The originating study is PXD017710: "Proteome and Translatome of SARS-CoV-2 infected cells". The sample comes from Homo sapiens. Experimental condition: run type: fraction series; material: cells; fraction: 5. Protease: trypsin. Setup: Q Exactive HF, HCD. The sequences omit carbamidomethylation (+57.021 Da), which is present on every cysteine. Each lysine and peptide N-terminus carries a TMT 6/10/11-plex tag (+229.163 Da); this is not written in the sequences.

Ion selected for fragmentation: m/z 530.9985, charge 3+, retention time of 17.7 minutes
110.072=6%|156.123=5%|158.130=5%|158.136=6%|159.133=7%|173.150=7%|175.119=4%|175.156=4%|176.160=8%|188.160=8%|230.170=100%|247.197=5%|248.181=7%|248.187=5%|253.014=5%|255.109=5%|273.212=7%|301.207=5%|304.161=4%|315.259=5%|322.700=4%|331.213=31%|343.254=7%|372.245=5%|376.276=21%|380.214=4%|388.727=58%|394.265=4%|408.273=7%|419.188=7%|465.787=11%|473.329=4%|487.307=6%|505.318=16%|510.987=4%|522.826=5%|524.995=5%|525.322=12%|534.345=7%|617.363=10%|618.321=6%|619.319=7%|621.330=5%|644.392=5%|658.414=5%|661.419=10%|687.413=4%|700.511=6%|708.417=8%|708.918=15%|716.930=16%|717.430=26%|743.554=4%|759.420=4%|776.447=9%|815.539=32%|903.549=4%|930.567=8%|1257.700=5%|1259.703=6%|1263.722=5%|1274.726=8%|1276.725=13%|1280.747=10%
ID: LKDDREK
Posterior probability: 99%
Could also be: n/a
Modifications: only the fixed ones
Molecular formula: C61[13C]12H126N15[15N]3O20
Calculated monoisotopic mass: 1589.9709 Da
Precursor error: +1.7 ppm
Bonds covered: 6 of 6
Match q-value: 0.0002
Neutral mass: 1589.974 Da
Order not shown by the fragments: none
Fragment matches:
110.072=6% [unknown]|156.123=5% [unknown]|158.130=5% [unknown]|158.136=6% [unknown]|159.133=7% [unknown]|173.150=7% [unknown]|175.119=4% [unknown]|175.156=4% [unknown]|176.160=8% [unknown]|188.160=8% [unknown]|230.170=100% [whole tag]|247.197=5% [unknown]|248.181=7% [unknown]|248.187=5% [unknown]|253.014=5% [unknown]|255.109=5% [unknown]|273.212=7% [unknown]|301.207=5% [unknown]|304.161=4% [unknown]|315.259=5% [a1]|322.700=4% [y3-NH3 2+]|331.213=31% [y3 2+]|343.254=7% [b1]|372.245=5% [unknown]|376.276=21% [y1]|380.214=4% [y4-NH3 2+]|388.727=58% [y4 2+]|394.265=4% [unknown]|408.273=7% [b3 2+]|419.188=7% [unknown]|465.787=11% [b4 2+]|473.329=4% [unknown]|487.307=6% [y2-H2O]|505.318=16% [y2]|510.987=4% [unknown]|522.826=5% [unknown]|524.995=5% [precursor-H2O 3+]|525.322=12% [precursor-NH3 3+]|534.345=7% [unknown]|617.363=10% [unknown]|618.321=6% [unknown]|619.319=7% [unknown]|621.330=5% [unknown]|644.392=5% [y3-NH3]|658.414=5% [unknown]|661.419=10% [y3]|687.413=4% [unknown]|700.511=6% [b2]|708.417=8% [unknown]|708.918=15% [unknown]|716.930=16% [unknown]|717.430=26% [unknown]|743.554=4% [unknown]|759.420=4% [y4-NH3]|776.447=9% [y4]|815.539=32% [b3]|903.549=4% [unknown]|930.567=8% [b4]|1257.700=5% [unknown]|1259.703=6% [unknown]|1263.722=5% [unknown]|1274.726=8% [unknown]|1276.725=13% [unknown]|1280.747=10% [unknown]